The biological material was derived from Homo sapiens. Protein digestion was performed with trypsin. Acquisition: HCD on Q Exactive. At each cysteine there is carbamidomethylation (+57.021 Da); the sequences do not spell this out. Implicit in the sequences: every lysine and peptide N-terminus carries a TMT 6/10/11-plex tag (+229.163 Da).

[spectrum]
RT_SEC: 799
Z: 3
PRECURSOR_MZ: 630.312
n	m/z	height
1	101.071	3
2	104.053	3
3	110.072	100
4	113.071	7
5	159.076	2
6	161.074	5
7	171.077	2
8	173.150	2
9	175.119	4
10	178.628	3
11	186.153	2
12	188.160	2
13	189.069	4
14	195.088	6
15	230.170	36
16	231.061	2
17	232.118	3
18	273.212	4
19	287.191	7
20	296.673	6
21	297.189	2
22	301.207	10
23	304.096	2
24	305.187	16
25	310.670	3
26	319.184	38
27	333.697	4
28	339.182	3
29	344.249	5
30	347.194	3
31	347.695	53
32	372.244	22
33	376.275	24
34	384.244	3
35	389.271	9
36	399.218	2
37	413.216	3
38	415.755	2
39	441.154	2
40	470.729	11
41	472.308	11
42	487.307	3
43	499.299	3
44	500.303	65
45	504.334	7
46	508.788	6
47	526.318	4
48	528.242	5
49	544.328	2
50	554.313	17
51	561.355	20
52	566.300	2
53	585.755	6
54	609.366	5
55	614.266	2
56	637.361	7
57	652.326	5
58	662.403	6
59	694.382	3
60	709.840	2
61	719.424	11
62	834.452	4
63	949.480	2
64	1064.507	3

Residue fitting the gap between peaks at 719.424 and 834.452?
The step is 115.028; aspartate (D) has residue mass 115.027 and matches it.

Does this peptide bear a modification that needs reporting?
No modifications to list.

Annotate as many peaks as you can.
101.071 -> Imm-Q | 104.053 -> Imm-M | 110.072 -> Imm-H | 159.076 -> int GT | 161.074 -> int GM-CO | 189.069 -> int GM | 195.088 -> int HG | 230.170 -> whole tag | 231.061 -> int DD | 273.212 -> a(1) | 301.207 -> b(1) | 304.096 -> int GMD | 310.670 -> b(4)-NH3^2 | 319.184 -> b(4)^2 | 339.182 -> b(5)-NH3^2 | 344.249 -> a(2) | 347.695 -> b(5)^2 | 372.244 -> b(2) | 376.275 -> y(1) | 413.216 -> b(6)^2 | 441.154 -> int HGMD | 470.729 -> b(7)^2 | 472.308 -> a(3) | 487.307 -> y(2)-NH3 | 500.303 -> b(3) | 504.334 -> y(2) | 528.242 -> b(8)^2 | 544.328 -> y(3)-NH3 | 561.355 -> y(3) | 585.755 -> b(9)^2 | 609.366 -> a(4) | 614.266 -> b(10)^2 | 637.361 -> b(4) | 662.403 -> y(4) | 694.382 -> b(5) | 719.424 -> y(5) | 834.452 -> y(6) | 949.480 -> y(7) | 1064.507 -> y(8)

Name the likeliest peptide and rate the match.
AAQHGMDDDGTGQK
Probability: 0.99
Next best: n/a

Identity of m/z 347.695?
At m/z 347.695 the ion is b(5)^2, which denotes the first 5 residues (AAQHG), charge 2+.

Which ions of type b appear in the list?
b1, b2, b3, b4, b5, b6, b7, b8, b9 and b10.

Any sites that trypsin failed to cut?
No, none.